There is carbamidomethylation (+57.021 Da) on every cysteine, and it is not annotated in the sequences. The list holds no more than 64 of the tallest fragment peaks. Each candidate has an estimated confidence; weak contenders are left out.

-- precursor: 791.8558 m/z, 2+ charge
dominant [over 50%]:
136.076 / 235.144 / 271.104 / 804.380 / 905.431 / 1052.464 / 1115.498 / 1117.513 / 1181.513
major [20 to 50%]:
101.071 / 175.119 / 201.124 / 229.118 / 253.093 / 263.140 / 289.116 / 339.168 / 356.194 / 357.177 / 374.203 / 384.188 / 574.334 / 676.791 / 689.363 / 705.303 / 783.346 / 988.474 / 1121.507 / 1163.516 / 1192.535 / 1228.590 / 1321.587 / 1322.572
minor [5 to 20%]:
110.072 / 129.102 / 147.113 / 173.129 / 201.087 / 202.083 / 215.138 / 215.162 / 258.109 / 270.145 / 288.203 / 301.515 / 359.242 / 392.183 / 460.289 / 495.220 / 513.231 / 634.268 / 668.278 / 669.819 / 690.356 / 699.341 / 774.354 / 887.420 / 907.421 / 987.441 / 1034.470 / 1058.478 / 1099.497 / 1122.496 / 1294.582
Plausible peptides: {"GGSSIEM(ox)TDDNTAIR": "near certain"}
PTMs: oxidation on M7
Precursor error: +1.9 ppm
Explained intensity: 43%
Source protein: ATP-dependent RNA helicase DHX30 (DHX30, Q5ZI74)
Protein positions: 270-284
Taxon: Gallus gallus
Neutral mass: 1581.697 Da
Order not shown by the fragments: G1-S3
Marked peaks:
* 175.119 = y1
* 202.083 = b3
* 271.104 = b4-18
* 288.203 = y2
* 289.116 = b4
* 359.242 = y3
* 384.188 = b5-18
* 460.289 = y4
* 513.231 = b6-18
* 574.334 = y5
* 689.363 = y6
* 783.346 = precursor-17^2
* 804.380 = y7
* 887.420 = y8-18
* 905.431 = y8
* 988.474 = y9-64
* 1034.470 = y9-18
* 1052.464 = y9
* 1117.513 = y10-64
* 1163.516 = y10-18
* 1181.513 = y10
* 1294.582 = y11

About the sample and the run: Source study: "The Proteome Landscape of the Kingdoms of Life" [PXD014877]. Sample conditions: organism: Gallus gallus; fraction: high-pH fraction 7. The peptides come from proteins digested with trypsin. Spectra were acquired by HCD fragmentation; the instrument was Q Exactive.